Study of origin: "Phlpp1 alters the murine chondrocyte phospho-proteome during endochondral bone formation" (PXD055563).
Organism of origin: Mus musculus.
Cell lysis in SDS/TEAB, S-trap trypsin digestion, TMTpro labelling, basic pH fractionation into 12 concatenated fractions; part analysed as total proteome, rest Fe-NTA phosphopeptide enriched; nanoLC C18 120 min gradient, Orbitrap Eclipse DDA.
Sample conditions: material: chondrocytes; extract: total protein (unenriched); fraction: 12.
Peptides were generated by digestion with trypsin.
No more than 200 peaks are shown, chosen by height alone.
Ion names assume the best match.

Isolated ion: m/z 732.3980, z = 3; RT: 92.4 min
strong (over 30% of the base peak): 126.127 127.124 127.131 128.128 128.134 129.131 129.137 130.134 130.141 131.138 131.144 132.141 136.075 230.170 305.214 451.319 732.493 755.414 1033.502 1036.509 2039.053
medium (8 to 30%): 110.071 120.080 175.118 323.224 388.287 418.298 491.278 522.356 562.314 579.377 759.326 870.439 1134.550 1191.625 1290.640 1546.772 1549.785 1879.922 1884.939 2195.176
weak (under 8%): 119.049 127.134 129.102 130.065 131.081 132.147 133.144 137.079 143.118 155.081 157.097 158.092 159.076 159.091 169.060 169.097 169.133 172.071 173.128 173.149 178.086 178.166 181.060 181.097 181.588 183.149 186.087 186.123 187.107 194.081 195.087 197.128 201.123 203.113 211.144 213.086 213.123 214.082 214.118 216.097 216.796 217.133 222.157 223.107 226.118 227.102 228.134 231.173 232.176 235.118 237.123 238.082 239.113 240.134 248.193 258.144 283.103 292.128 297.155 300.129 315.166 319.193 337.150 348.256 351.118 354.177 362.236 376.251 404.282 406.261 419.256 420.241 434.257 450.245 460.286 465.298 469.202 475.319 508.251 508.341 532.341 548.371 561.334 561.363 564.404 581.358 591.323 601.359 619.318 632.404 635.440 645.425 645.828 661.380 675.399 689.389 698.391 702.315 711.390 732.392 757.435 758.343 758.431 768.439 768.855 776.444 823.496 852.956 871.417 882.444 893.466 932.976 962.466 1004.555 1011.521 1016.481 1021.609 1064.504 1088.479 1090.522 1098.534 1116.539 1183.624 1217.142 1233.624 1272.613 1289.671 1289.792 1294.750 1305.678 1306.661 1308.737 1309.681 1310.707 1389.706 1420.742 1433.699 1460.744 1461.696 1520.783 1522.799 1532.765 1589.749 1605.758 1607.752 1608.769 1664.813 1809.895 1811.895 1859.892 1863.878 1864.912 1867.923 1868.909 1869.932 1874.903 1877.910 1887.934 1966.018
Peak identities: 451.319 y1 +K(+304.21), 508.341 y2 +G, 579.377 y3 +A, 893.466 y5 +YE(+21.98), 1191.625 y9, 1306.661 y10 +D, 1520.783 y12 +TL, 852.956 y14^2+ +AI, 376.251 b1 +(+304.21)-A, 491.278 b2 +D, 562.314 b3 +A, 675.399 b4 +I, 776.444 b5 +T, 1004.555 b7 +LD, 561.363 y3-H2O, 758.431 b5-H2O, 348.256 a1, 2195.176 p, 136.075 imm. Y, 305.214 cleaved tag, 126.127 reporter, 127.124 reporter, 127.131 reporter, 127.134 reporter, 128.128 reporter, 128.134 reporter, 129.131 reporter, 129.137 reporter, 130.134 reporter, 130.141 reporter, 131.138 reporter, 131.144 reporter, 132.141 reporter, 132.147 reporter, 133.144 reporter, 137.079 imm. Y isotope
Top candidate: (+304.21)-ADAITLDGGAIYEAGK(+304.21) and a sodium ion in place of a proton (+21.982 Da), position not fixed by the fragments (90%)